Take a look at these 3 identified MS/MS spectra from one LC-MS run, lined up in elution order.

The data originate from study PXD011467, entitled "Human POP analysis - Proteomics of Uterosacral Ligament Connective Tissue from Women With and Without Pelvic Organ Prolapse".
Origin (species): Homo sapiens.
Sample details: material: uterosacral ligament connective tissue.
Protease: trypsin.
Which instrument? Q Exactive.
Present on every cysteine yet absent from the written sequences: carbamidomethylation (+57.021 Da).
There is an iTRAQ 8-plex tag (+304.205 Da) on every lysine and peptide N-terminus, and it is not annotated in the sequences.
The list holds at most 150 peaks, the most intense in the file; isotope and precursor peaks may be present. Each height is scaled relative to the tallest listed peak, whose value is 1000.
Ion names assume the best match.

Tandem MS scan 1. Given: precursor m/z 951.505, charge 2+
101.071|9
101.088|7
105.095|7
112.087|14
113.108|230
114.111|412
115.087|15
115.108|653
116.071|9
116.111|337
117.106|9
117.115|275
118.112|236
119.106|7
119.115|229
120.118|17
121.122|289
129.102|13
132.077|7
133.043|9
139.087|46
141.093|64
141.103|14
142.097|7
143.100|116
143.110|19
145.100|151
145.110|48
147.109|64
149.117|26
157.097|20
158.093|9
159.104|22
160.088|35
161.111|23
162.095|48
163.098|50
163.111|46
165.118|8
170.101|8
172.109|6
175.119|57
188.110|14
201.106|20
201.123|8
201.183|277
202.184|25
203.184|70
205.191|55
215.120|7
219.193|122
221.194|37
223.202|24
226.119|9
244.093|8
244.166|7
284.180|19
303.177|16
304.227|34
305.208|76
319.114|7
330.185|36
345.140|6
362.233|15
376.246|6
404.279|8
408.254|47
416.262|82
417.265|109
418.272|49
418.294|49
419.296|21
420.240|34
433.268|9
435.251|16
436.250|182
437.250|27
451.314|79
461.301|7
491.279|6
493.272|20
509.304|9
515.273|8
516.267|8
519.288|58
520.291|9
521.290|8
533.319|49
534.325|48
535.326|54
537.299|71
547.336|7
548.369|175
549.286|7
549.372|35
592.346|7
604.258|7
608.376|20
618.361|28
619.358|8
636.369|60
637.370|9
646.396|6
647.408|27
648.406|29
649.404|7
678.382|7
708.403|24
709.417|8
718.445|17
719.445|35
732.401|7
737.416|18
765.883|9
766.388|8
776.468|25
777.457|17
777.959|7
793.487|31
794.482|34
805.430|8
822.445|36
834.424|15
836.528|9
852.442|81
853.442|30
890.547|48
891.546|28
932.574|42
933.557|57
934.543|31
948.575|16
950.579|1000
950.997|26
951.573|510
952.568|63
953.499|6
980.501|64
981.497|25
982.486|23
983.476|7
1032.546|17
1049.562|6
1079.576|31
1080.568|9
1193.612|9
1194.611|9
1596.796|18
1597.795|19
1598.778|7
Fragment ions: [(451.314, "y1"), (548.369, "y2"), (708.403, "y3"), (822.445, "y4"), (1049.562, "y6"), (436.250, "b1"), (537.299, "b2"), (636.369, "b3"), (737.416, "b4"), (852.442, "b5"), (980.501, "b6"), (1079.576, "b7"), (1193.612, "b8"), (1032.546, "y6-NH3"), (519.288, "b2-H2O"), (618.361, "b3-H2O"), (834.424, "b5-H2O"), (408.254, "a1"), (509.304, "a2"), (608.376, "a3"), (709.417, "a4"), (345.140, "int(TDQ)"), (101.071, "immonium Q"), (133.043, "immonium C(cam)"), (113.108, "tag reporter"), (114.111, "tag reporter"), (115.108, "tag reporter"), (116.111, "tag reporter"), (117.106, "tag reporter"), (117.115, "tag reporter"), (118.112, "tag reporter"), (119.106, "tag reporter"), (119.115, "tag reporter"), (120.118, "tag reporter"), (121.122, "tag reporter"), (437.250, "b1 iso1"), (520.291, "b2-H2O iso1"), (549.372, "y2 iso1"), (637.370, "b3 iso1"), (853.442, "b5 iso1"), (981.497, "b6 iso1"), (1194.611, "b8 iso1")]
Interpretation: MTVTDQVNCPK selected as M+1 - 0.99

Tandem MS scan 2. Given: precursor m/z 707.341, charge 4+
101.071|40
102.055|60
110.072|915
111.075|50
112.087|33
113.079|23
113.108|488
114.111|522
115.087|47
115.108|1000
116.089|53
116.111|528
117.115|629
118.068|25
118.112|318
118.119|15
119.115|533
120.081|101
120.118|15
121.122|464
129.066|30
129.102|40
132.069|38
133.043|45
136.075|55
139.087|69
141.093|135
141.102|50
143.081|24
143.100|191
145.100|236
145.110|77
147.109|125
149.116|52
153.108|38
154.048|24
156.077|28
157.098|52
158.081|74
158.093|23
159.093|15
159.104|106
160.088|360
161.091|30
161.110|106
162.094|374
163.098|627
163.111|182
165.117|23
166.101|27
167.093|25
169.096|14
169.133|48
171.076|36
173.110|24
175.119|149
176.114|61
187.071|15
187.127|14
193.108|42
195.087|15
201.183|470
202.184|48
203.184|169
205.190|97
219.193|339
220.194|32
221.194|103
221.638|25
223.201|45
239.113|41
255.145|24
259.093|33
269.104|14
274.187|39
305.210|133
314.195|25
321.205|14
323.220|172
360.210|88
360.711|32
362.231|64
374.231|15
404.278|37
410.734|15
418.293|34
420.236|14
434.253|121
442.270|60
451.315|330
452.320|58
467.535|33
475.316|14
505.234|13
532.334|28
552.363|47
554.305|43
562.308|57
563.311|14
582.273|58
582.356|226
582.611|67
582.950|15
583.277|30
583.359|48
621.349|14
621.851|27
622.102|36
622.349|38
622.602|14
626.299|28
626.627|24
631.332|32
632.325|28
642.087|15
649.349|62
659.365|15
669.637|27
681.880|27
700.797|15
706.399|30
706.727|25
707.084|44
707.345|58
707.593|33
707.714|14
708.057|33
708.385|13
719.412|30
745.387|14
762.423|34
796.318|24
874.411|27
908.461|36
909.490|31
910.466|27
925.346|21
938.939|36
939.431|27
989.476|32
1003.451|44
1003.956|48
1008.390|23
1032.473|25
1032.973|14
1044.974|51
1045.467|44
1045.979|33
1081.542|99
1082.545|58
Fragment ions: [(451.315, "y1"), (582.356, "y2"), (719.412, "y3"), (360.210, "y3++"), (410.734, "y4++"), (582.273, "y11+++"), (1032.473, "y14++"), (434.253, "b1"), (562.308, "b2"), (649.349, "b3"), (762.423, "b4"), (909.490, "b5"), (1081.542, "b7"), (874.411, "b12++"), (938.939, "b13++"), (626.299, "b13+++"), (1003.451, "b14++"), (631.332, "b3-H2O"), (632.325, "b3-NH3"), (745.387, "b4-NH3"), (1044.974, "b15-H2O++"), (621.349, "a3"), (101.071, "immonium Q"), (102.055, "immonium E"), (110.072, "immonium H"), (112.087, "immonium R-NH3"), (305.210, "tag ion"), (113.108, "tag reporter"), (114.111, "tag reporter"), (115.108, "tag reporter"), (116.111, "tag reporter"), (117.115, "tag reporter"), (118.112, "tag reporter"), (118.119, "tag reporter"), (119.115, "tag reporter"), (120.118, "tag reporter"), (121.122, "tag reporter"), (111.075, "immonium H iso1"), (360.711, "y3++ iso1"), (452.320, "y1 iso1"), (563.311, "b2 iso1"), (582.611, "y11+++ iso1"), (582.950, "y11+++ iso2"), (622.349, "a3 iso1"), (1003.956, "b14++ iso1"), (1032.973, "y14++ iso1"), (1045.467, "b15-H2O++ iso1"), (1082.545, "b7 iso1")]
Interpretation: EQSIFGDHRDEEEETHMK selected as M+1 - 0.99

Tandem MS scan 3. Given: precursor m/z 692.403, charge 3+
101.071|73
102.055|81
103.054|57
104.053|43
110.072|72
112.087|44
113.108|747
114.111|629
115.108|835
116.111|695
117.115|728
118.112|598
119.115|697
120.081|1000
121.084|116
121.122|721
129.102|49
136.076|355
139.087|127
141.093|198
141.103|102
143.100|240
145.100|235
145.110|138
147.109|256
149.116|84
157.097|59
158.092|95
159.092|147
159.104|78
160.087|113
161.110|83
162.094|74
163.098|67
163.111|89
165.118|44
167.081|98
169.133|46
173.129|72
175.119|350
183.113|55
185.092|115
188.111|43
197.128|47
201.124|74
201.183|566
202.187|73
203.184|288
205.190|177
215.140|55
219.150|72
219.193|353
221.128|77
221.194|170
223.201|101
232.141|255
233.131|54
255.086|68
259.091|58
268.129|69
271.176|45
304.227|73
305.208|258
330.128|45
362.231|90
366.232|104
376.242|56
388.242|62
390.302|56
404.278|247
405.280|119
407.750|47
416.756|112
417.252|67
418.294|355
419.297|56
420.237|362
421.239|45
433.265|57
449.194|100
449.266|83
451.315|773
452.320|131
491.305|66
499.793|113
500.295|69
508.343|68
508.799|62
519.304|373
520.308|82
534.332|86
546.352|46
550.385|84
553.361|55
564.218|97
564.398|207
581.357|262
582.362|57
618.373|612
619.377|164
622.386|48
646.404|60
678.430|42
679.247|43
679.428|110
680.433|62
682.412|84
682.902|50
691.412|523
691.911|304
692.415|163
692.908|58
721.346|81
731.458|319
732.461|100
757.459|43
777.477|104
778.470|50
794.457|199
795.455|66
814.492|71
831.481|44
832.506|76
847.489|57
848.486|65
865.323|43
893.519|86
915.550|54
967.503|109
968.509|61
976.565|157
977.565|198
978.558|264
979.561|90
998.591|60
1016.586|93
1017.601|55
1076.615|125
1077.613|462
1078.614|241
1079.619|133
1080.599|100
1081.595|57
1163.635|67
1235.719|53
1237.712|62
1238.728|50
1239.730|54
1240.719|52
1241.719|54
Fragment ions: [(451.315, "y1"), (564.398, "y2"), (679.428, "y3"), (794.457, "y4"), (893.519, "y5"), (420.237, "b1"), (519.304, "b2"), (618.373, "b3"), (731.458, "b4"), (832.506, "b5"), (814.492, "b5-H2O"), (915.550, "b6-H2O"), (1016.586, "b7-H2O"), (491.305, "a2"), (330.128, "int(VDD)"), (305.208, "tag ion"), (113.108, "tag reporter"), (114.111, "tag reporter"), (115.108, "tag reporter"), (116.111, "tag reporter"), (117.115, "tag reporter"), (118.112, "tag reporter"), (119.115, "tag reporter"), (121.122, "tag reporter"), (421.239, "b1 iso1"), (452.320, "y1 iso1"), (520.308, "b2 iso1"), (619.377, "b3 iso1"), (680.433, "y3 iso1"), (732.461, "b4 iso1"), (795.455, "y4 iso1")]
Interpretation: DVVLTTTFVDDIK selected as M+1 - 0.99